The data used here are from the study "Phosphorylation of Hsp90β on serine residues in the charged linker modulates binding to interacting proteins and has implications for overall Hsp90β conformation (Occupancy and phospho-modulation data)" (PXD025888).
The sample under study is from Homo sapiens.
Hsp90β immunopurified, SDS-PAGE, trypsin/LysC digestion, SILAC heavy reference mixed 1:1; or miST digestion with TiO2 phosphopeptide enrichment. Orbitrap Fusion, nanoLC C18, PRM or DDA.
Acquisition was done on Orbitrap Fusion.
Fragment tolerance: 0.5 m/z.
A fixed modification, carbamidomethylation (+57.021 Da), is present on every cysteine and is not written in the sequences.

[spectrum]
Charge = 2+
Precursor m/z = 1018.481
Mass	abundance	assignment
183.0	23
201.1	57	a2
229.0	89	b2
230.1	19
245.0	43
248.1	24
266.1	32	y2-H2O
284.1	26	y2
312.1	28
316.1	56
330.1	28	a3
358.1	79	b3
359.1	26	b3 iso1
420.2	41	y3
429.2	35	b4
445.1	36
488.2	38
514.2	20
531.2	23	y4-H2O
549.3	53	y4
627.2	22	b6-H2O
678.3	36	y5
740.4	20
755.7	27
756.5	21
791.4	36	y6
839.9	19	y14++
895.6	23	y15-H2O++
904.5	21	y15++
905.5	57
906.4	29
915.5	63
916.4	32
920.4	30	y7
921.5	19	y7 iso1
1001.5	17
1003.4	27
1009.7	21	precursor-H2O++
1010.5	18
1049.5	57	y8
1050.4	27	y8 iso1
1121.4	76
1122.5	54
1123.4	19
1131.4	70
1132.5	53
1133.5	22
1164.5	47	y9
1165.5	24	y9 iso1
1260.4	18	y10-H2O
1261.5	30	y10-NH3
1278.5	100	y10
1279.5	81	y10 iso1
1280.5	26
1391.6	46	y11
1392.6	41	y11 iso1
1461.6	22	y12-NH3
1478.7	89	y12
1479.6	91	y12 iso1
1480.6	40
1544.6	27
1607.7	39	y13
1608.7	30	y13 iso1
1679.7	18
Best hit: IDEAESLNDEELEEK[Label:13C(6)15N(2)]EK[Label:13C(6)15N(2)] (confidence 99%)
Mods: a heavy SILAC label on K15 and a heavy SILAC label on K17; Elemental formula: C71[13C]12H134N16[15N]4O38; Backbone bonds with an ion: 14 of 16; From protein: SWI/SNF-related matrix-associated actin-dependent regulator of chromatin subfamily A member 5 (SMARCA5, O60264); Position in protein: 820-836; Protein's organism: Homo sapiens; Residues whose order the peaks leave open: I1-D2, E16-K17